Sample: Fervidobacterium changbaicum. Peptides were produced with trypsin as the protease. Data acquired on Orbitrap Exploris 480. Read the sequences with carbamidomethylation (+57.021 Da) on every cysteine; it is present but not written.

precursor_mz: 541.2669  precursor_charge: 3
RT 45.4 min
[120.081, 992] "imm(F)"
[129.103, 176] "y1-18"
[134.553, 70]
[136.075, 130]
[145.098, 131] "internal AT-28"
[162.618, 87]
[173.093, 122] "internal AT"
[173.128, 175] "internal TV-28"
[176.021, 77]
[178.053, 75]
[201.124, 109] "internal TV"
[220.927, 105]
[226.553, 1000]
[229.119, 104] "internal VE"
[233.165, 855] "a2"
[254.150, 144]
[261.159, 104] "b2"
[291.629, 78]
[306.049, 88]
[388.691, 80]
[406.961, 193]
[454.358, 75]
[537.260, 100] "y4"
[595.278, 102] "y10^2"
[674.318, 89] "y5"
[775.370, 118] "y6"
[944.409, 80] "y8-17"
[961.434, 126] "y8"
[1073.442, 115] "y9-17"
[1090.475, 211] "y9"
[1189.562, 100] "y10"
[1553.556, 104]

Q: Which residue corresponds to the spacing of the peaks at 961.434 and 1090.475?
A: The separation is 129.041, consistent with glutamate (E) at residue mass 129.043.

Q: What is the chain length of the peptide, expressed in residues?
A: The peptide has 14 residues.

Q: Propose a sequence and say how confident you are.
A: FIATVEADTHENFK 0.99

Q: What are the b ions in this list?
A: b2.

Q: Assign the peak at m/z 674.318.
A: The peak at m/z 674.318 comes from y5, that is, the last 5 residues (HENFK), charge 1+.

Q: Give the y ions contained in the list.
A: y4, y5, y6, y8, y9 and y10.

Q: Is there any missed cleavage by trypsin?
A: It has none.